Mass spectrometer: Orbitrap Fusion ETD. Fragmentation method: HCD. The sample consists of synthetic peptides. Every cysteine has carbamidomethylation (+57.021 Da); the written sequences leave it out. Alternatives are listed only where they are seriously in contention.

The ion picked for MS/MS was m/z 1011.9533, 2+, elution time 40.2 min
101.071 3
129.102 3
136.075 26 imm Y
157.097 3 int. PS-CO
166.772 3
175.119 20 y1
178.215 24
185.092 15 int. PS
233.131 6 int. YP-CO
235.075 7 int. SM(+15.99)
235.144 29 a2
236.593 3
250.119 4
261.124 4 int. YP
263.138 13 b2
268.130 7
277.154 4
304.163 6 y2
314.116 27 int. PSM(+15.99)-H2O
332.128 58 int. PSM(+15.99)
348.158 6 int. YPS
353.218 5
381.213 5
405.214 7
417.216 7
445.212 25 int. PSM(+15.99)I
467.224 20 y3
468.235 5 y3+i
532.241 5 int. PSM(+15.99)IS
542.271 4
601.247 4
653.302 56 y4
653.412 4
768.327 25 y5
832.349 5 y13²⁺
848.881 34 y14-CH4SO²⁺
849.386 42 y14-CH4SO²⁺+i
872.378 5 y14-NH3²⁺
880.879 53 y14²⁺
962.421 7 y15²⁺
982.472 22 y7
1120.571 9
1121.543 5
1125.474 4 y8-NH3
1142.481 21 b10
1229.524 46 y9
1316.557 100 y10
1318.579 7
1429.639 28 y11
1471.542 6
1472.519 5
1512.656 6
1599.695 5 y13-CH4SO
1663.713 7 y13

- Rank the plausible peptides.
  VYPSM(+15.99)ISSCTIDWYER
Assignment confidence: 99%

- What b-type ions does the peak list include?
  b2 and b10.